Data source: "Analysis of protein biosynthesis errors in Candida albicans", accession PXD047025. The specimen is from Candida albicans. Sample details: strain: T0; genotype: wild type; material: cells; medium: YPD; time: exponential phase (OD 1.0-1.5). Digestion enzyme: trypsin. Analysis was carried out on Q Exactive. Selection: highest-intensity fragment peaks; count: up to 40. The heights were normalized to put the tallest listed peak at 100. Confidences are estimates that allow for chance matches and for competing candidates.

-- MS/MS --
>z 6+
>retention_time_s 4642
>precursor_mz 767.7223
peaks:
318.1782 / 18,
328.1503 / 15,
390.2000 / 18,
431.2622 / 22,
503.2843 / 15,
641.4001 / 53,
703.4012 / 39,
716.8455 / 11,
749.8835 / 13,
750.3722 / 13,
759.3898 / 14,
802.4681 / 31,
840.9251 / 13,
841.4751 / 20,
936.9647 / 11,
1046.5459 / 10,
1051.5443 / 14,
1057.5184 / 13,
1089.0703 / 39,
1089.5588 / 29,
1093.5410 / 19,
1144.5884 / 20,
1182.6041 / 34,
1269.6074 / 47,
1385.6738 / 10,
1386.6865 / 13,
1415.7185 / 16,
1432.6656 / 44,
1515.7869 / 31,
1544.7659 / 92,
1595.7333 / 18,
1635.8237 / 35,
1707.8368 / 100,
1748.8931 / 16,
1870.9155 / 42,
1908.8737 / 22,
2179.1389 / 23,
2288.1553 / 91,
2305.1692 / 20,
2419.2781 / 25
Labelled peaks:
* 318.1782 = y3
* 328.1503 = int. PTE
* 431.2622 = y4
* 641.4001 = y6
* 749.8835 = y13^2
* 841.4751 = y8
* 1089.0703 = y19^2
* 1144.5884 = y20-NH3^2
* 1385.6738 = y12
* 1386.6865 = y12 isotope
* 1415.7185 = b12
* 1544.7659 = b13
* 1635.8237 = y14
* 1707.8368 = b14
* 1748.8931 = y15
* 1870.9155 = b15
* 2288.1553 = y20-NH3
* 2305.1692 = y20
Candidate sequences:
  FKPTEISQDRVNEYYQNALQSDLLLHLYEHDAEPIIGNK (good)
Modified residues: none
Molecular formula: C206H314N54O66
Mass error: +0.6 ppm
Bond coverage: 14 of 38
Taxon: Candida albicans
Precursor neutral mass: 4600.290 Da
Residues whose order the peaks leave open: F1-N12, Q16-L19, S21-L24, Y28-D31, A32-E33, P34-I35, G37-K39